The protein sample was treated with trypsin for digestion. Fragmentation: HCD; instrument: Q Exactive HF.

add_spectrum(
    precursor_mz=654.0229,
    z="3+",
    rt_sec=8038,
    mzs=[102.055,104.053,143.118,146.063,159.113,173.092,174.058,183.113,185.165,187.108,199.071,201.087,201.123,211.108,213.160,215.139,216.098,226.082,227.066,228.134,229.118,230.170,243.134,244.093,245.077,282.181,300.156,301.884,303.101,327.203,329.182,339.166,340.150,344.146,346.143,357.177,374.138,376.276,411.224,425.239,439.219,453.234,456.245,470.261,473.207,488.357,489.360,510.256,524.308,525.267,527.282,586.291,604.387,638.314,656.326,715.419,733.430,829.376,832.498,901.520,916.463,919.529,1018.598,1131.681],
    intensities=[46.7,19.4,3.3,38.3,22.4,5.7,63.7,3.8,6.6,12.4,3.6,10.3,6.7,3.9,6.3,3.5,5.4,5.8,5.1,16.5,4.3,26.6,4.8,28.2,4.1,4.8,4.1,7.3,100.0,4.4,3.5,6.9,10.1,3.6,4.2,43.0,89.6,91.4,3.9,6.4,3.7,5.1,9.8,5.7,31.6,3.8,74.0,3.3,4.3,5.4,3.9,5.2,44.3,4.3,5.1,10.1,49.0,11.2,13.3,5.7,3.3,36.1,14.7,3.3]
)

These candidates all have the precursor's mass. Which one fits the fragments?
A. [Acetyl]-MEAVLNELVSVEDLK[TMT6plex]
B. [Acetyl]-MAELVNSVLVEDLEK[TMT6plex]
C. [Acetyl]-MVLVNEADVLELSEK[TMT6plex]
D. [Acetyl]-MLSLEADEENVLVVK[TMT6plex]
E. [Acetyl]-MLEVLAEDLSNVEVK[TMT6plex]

Final answer: A, [Acetyl]-MEAVLNELVSVEDLK[TMT6plex]. Matches among the b and y ions: 14 for A, 5 for B, 2 for C, 2 for D and 3 for E.

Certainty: confident, 99%
Assignments: 102.055 is imm E, 104.053 is imm M, 146.063 is a(1), 159.113 is VS-CO internal, 173.092 is EA-CO internal, 174.058 is b(1), 185.165 is VL-CO internal, 187.108 is VS internal, 201.087 is EA internal, 201.123 is VE-CO internal, 211.108 is VE-H2O internal, 213.160 is VL internal, 215.139 is EL-CO internal, 216.098 is NE-CO internal, 226.082 is NE-H2O internal, 227.066 is ED-H2O internal, 228.134 is LN internal, 229.118 is VE internal, 230.170 is tag ion, 243.134 is EL internal, 244.093 is NE internal, 245.077 is ED internal, 300.156 is EAV internal, 303.101 is b(2), 327.203 is VLN internal, 339.166 is LNE-H2O internal, 344.146 is VED internal, 346.143 is a(3), 357.177 is LNE internal, 374.138 is b(3), 376.276 is y(1), 456.245 is VLNE internal, 470.261 is LNEL internal, 473.207 is b(4), 489.360 is y(2), 586.291 is b(5), 604.387 is y(3), 715.419 is y(4)-H2O, 733.430 is y(4), 829.376 is b(7), 832.498 is y(5), 901.520 is y(6)-H2O, 919.529 is y(6), 1018.598 is y(7), 1131.681 is y(8)